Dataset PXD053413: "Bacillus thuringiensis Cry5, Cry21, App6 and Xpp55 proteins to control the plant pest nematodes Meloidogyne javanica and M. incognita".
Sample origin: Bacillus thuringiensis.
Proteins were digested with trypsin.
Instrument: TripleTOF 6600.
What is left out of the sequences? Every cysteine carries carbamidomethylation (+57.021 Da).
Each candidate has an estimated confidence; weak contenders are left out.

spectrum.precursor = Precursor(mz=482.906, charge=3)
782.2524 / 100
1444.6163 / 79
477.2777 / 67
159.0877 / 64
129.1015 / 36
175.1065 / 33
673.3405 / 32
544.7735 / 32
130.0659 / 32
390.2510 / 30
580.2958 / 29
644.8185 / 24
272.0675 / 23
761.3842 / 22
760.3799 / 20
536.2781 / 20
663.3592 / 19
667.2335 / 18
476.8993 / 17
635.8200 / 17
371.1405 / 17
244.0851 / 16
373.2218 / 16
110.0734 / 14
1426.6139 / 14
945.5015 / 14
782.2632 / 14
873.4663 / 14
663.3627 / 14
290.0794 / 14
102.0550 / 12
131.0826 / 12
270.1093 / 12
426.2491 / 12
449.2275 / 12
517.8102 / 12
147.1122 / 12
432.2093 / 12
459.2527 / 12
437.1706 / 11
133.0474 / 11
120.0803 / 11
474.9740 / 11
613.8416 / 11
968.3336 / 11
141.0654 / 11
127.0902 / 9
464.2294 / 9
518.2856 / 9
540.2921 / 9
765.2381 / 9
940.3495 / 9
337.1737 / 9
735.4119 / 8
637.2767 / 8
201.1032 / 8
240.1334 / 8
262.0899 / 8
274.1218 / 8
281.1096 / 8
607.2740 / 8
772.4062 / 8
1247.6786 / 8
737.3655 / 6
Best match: GTEASQTVHYTPR
Estimated probability: 0.99
Lower-ranked matches: none found
Mods: none; Explained intensity: 23%; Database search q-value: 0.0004
Ion assignments: y5 at 673.34, y9++ at 544.77, y10++ at 580.30, y11++ at 644.82, y4 at 536.28, precursor-H2O+++ at 476.90, y11-H2O++ at 635.82, y3 at 373.22, imm H at 110.07, y7 at 873.47, imm E at 102.06, a2 at 131.08, b3-H2O at 270.11, b2-H2O at 141.07, y5++ at 337.17, y6 at 772.41